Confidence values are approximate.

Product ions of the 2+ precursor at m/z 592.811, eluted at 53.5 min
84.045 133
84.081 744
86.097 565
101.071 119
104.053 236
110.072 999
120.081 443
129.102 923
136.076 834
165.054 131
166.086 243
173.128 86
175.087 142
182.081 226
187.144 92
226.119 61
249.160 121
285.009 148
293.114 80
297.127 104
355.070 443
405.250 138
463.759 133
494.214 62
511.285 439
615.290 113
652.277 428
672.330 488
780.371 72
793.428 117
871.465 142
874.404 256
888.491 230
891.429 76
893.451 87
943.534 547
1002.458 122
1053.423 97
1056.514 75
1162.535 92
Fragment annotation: y1 (166.086), y2 (297.127), y6 (652.277), y7 (780.371), y8 (893.451), y9 (1056.514), b3 (405.250), b8 (888.491), b8-NH3 (871.465), imm K-NH3 (84.081), imm L/I (86.097), imm M (104.053), imm F (120.081), imm Y (136.076)
Sequences that fit: {"KYLKPSGNMF": "firm, 99%"}
Formula: C55H85N13O14S
Calculated monoisotopic mass: 1183.6060 Da
Intensity explained: 41%
Protein's organism: Homo sapiens
Observed mass: 1183.607 Da

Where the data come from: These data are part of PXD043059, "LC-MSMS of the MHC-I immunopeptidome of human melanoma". The sample was sourced from Homo sapiens. Proteolytic digestion was not part of the sample preparation. Measurements were performed with orbitrap as the instrument.